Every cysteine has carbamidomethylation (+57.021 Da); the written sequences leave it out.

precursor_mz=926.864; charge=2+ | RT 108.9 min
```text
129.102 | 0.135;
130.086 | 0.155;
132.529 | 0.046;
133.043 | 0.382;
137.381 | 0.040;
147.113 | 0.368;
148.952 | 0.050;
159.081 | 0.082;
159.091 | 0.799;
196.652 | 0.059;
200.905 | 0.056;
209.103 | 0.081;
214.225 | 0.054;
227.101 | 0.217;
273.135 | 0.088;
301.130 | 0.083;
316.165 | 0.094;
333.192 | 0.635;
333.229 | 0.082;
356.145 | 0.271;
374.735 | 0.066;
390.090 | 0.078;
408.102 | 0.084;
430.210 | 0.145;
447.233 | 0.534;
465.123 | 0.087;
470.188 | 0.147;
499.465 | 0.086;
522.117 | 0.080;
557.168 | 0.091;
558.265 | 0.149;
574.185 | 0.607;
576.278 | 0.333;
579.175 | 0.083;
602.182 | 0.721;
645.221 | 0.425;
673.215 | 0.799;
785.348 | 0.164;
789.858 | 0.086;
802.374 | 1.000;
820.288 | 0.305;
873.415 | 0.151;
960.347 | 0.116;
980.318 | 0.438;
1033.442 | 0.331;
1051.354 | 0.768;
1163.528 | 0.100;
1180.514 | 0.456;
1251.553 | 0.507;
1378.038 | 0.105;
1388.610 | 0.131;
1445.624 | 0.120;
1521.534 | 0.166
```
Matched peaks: y1 147.113, y2 333.192, y3 447.233, y4 576.278, y6 802.374, y7 873.415, y8 1033.442, y9 1180.514, y10 1251.553, y11 1388.610, y12 1445.624, b3 408.102, b4 465.123, b5 602.182, b6 673.215, b7 820.288, b8 980.318, b9 1051.354, y1-H2O 129.102, y1-NH3 130.086, y2-NH3 316.165, y3-NH3 430.210, y4-H2O 558.265, y6-NH3 785.348, b3-H2O 390.090, a1 133.043, a5 574.185, a6 645.221, int. HA 209.103, int. PE 227.101, int. NW-CO 273.135, int. NW 301.130, int. PEE 356.145, int. PEEN 470.188, immonium W 159.091
Ranking:
- CSCGHAFCAPEENWK: near certain, 99%
Formula: C77H109N23O25S3
Calculated mass: 1851.7127 Da
Share of listed intensity explained: 89%
Observed mass: 1851.713 Da

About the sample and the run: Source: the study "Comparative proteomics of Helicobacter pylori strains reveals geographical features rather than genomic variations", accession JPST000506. Sample details: organism: Helicobacter pylori. Enzyme: trypsin.